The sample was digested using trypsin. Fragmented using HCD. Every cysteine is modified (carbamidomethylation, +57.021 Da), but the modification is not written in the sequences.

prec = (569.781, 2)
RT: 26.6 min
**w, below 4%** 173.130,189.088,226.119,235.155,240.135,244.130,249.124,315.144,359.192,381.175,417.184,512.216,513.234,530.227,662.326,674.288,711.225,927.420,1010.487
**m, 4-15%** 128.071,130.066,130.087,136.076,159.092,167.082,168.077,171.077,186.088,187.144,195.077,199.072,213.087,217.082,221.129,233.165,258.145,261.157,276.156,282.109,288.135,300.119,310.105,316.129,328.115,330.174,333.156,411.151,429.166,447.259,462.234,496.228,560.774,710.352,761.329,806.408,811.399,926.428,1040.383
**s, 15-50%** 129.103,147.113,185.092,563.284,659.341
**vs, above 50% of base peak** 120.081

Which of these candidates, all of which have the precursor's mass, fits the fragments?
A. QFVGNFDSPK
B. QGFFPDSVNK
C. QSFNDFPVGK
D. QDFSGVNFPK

B, which is QGFFPDSVNK.

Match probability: 99%
Marked peaks:
immonium F 120.081
y6 659.341
y1 147.113
y1-H2O 129.103
internal-PD-CO 185.092
y1-NH3 130.087
y2 261.157
internal-PD 213.087
internal-PDS 300.119
b3 333.156
b2-H2O 168.077
y4 447.259
y7 806.408
b3-NH3 316.129
y6²⁺ 330.174
precursor-H2O²⁺ 560.774
b2 186.088
internal-PDS-H2O 282.109
b7-H2O 761.329
y9 1010.487
b6-H2O 674.288
internal-PDSVN 513.234
b3-H2O 315.144
y2-NH3 244.130